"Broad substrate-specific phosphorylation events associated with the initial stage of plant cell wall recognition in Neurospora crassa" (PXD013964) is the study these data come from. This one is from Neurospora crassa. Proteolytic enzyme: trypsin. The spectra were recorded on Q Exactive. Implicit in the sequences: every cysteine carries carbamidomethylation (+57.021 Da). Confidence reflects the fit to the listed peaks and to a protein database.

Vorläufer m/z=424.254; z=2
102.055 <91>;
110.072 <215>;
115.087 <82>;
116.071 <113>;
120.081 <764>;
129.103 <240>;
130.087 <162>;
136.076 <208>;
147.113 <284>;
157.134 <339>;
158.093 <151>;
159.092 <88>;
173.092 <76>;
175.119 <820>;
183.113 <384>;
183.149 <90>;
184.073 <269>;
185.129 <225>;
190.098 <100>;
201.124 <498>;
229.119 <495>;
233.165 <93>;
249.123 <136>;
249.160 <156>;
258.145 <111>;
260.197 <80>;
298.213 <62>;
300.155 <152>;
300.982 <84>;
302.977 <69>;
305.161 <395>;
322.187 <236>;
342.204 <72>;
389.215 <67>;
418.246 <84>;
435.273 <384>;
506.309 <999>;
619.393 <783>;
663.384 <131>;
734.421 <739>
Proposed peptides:
1) LDIAIFR (prob. 0.99)
Theoretical neutral mass: 846.4963 Da; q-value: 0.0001; Protein's organism: Neurospora crassa
Assignments:
102.055 <91> [unassigned];
110.072 <215> [unassigned];
115.087 <82> [unassigned];
116.071 <113> [unassigned];
120.081 <764> [imm(F)];
129.103 <240> [unassigned];
130.087 <162> [unassigned];
136.076 <208> [unassigned];
147.113 <284> [unassigned];
157.134 <339> [int(IA-28)];
158.093 <151> [y1-17];
159.092 <88> [unassigned];
173.092 <76> [unassigned];
175.119 <820> [y1];
183.113 <384> [unassigned];
183.149 <90> [unassigned];
184.073 <269> [unassigned];
185.129 <225> [int(IA)];
190.098 <100> [unassigned];
201.124 <498> [a2];
229.119 <495> [b2];
233.165 <93> [unassigned];
249.123 <136> [unassigned];
249.160 <156> [unassigned];
258.145 <111> [unassigned];
260.197 <80> [unassigned];
298.213 <62> [int(IAI)];
300.155 <152> [int(DIA)];
300.982 <84> [unassigned];
302.977 <69> [unassigned];
305.161 <395> [y2-17];
322.187 <236> [y2];
342.204 <72> [b3];
389.215 <67> [unassigned];
418.246 <84> [y3-17];
435.273 <384> [y3];
506.309 <999> [y4];
619.393 <783> [y5];
663.384 <131> [unassigned];
734.421 <739> [y6]